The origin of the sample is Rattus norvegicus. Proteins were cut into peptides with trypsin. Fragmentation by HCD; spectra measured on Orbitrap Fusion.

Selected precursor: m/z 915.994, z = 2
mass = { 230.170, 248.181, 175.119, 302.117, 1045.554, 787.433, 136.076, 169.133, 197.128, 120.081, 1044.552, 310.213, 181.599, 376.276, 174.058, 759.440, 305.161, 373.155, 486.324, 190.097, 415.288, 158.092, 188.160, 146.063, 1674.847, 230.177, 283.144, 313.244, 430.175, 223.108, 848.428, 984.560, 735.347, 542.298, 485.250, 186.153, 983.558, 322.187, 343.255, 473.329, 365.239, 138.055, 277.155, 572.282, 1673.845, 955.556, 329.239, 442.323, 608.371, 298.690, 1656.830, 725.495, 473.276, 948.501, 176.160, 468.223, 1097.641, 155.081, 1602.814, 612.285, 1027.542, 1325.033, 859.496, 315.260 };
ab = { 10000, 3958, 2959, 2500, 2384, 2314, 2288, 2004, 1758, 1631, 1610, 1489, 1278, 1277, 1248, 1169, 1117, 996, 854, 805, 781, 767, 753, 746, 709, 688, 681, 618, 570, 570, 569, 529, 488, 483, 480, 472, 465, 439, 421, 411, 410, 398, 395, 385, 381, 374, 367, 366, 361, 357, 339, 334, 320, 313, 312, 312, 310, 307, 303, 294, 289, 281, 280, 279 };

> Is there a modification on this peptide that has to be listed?
The answer is yes: acetylation on the N-terminus and a TMT 6/10/11-plex tag on K5.

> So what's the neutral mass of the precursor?
First m/z − 1.00728, then × 2: 1829.973 Da.

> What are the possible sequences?
[Acetyl]-MQAGK[TMT6plex]PVLYSYFR (confidence 0.99)

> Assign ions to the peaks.
- 175.119: y_1
- 322.187: y_2
- 485.250: y_3
- 572.282: y_4
- 735.347: y_5
- 848.428: y_6
- 1044.552: y_8
- 174.058: b_1
- 302.117: b_2
- 373.155: b_3
- 430.175: b_4
- 787.433: b_5
- 983.558: b_7
- 158.092: y_1-NH3
- 305.161: y_2-NH3
- 468.223: y_3-NH3
- 146.063: a_1
- 759.440: a_5
- 955.556: a_7
- 310.213: internal-PVL
- 473.276: internal-PVLY
- 486.324: internal-AGK[TMT6plex]
- 120.081: imm(F)
- 136.076: imm(Y)
- 230.170: cleaved tag
- 984.560: b_7 iso1

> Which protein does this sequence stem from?
Maleylacetoacetate isomerase (Gstz1, P57113), residues 1 to 13.

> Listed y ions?
y1, y2, y3, y4, y5, y6 and y8.

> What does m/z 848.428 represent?
m/z: 848.428 | Ion: y_6 | Description: the last 6 residues (LYSYFR), charge 1+